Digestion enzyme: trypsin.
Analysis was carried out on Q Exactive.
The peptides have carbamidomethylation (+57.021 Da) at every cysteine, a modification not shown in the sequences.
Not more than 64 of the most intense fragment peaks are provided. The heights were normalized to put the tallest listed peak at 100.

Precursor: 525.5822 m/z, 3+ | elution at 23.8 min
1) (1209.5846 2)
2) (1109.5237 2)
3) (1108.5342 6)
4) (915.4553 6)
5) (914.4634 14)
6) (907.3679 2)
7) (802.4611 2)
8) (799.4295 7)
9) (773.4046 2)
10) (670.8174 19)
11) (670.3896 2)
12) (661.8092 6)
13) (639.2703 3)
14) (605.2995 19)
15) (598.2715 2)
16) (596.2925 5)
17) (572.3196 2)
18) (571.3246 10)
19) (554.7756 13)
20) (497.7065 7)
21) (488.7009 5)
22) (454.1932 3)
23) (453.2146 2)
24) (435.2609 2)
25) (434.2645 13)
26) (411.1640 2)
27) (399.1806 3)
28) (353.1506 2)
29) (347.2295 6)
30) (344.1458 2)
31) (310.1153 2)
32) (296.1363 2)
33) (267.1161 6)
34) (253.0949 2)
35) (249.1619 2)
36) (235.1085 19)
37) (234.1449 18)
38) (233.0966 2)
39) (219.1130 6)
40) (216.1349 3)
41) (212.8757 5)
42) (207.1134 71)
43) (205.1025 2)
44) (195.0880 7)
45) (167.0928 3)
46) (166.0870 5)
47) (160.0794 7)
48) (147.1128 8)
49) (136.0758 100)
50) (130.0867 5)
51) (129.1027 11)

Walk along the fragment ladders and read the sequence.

Neutral mass 1573.725 Da (precursor m/z 525.5822, 3+).

y-ion series, C-terminus onward, starting at 19.018 (water plus a proton):
y1 147.1128: +128.0950 = K
y2 234.1449: +87.0321 = S
y3 347.2295: +113.0846 = L/I
y4 434.2645: +87.0350 = S
y5 571.3246: +137.0601 = H
y6 670.3896: +99.0650 = V
y7 799.4295: +129.0399 = E
y8 914.4634: +115.0339 = D
y10 1108.5342: +194.0708 = perhaps G + H (order unknown)
y11 1209.5846: +101.0504 = T
Subtracting the last y ion from MH+: 365.15 = a gap that this step does not resolve

Partial sequence: [gap 365.15]T[gap 194.0708]DEVHSLSK. I and L are not distinguished.

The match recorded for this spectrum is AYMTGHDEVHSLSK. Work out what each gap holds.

- AYM: calculated 365.141, observed 365.15
- GH: calculated 194.080, observed 194.0708
Whole peptide: calculated 1573.719 Da, measured 1573.725.

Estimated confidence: almost certain, 99%
Matched peaks:
136.08,imm. Y
207.11,a2
605.30,y11++
670.82,y12++
235.11,b2
234.14,y2
914.46,y8
554.78,y10++
434.26,y4
129.10,y1-H2O
571.32,y5
147.11,y1
195.09,internal GH
799.43,y7
661.81,y12-H2O++
1108.53,y10
347.23,y3
596.29,y11-H2O++
130.09,y1-NH3
216.13,y2-H2O
167.09,internal GH-CO
253.09,internal HD
296.14,internal TGH
310.12,internal GHD
205.10,internal MT-CO
670.39,y6
1209.58,y11
233.10,internal MT
411.16,internal TGHD
344.15,internal DEV